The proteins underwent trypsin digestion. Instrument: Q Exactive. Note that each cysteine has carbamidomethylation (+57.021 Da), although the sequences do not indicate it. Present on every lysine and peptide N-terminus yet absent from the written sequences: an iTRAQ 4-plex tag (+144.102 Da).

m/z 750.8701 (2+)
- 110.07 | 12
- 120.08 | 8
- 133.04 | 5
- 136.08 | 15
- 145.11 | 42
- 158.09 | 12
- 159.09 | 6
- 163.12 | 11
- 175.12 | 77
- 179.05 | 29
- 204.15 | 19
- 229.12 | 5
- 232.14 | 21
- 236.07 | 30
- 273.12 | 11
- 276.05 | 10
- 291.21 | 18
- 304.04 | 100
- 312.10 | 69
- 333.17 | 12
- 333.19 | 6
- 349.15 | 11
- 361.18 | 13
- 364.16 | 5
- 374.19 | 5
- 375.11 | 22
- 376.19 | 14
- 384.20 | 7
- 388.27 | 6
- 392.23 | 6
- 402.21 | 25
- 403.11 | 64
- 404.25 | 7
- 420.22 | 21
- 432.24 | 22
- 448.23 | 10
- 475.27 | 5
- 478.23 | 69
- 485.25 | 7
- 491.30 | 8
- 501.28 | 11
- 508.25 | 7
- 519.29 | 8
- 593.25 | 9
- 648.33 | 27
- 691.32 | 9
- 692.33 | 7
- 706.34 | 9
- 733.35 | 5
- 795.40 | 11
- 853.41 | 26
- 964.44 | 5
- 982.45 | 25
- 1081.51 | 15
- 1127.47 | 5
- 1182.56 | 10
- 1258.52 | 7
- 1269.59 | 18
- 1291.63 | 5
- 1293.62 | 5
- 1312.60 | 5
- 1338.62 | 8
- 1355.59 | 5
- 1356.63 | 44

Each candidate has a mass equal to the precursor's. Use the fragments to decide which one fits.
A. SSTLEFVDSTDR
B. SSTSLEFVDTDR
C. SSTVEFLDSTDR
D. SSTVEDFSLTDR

Answer: C, SSTVEFLDSTDR. How many b and y ions does each candidate match? 9 for A, 6 for B, 14 for C and 10 for D.

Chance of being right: 99%
Matched peaks:
ion	m/z
F immonium	120.08
tag ion	145.11
y1-NH3	158.09
y1	175.12
a1	204.15
b1	232.14
y2-NH3	273.12
a3	392.23
b3-H2O	402.21
b3	420.22
y4	478.23
a4	491.30
b4-H2O	501.28
b4	519.29
y5	593.25
b5	648.33
y6	706.34
b6	795.40
y7	853.41
y8-H2O	964.44
y8	982.45
y9	1081.51
y10	1182.56
y11	1269.59